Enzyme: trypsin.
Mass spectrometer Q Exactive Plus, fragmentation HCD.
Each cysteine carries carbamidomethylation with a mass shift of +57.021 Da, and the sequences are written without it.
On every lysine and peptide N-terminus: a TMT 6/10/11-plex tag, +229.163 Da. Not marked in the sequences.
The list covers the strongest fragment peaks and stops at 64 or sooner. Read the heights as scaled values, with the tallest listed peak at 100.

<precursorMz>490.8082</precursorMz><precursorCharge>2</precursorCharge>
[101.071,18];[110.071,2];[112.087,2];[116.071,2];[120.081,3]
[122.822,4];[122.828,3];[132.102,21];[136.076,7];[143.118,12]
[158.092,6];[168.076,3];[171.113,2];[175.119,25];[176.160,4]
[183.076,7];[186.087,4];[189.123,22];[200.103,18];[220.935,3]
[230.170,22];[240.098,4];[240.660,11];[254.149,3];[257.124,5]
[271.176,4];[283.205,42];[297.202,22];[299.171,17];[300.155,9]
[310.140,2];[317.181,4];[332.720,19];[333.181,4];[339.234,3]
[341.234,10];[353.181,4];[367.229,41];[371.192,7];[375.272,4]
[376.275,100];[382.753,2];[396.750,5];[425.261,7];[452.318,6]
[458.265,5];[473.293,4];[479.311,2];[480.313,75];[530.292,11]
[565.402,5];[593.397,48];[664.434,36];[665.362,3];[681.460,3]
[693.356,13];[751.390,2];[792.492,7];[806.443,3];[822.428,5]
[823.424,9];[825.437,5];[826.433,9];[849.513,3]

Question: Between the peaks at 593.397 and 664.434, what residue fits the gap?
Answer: The interval measures 71.037 and matches alanine (A), residue mass 71.037.

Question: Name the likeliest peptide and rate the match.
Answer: HLIAQGL
P(correct): 99%
Lower-ranked matches: none

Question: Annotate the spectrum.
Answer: y1 at 132.102 | y2 at 189.123 | y3 at 317.181 | b1 at 367.229 | b2 at 480.313 | b3 at 593.397 | b4 at 664.434 | b4^2 at 332.720 | b5 at 792.492 | b5^2 at 396.750 | b6 at 849.513 | b6^2 at 425.261 | y2-H2O at 171.113 | y3-H2O at 299.171 | y3-NH3 at 300.155 | y4-NH3 at 371.192 | a1 at 339.234 | a2 at 452.318 | a3 at 565.402 | int QG-CO at 158.092 | int QG at 186.087 | int AQ at 200.103 | int AQG at 257.124 | imm(Q) at 101.071 | imm(H) at 110.071 | whole tag at 230.170

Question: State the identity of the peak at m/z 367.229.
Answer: m/z 367.229 represents b1, namely the first residue (H), charge 1+.

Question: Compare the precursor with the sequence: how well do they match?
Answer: A theoretical m/z of 490.8082 puts the error at +0.1 ppm.

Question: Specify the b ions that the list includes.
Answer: b1, b2, b3, b4, b5 and b6.

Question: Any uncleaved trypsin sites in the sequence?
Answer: None present.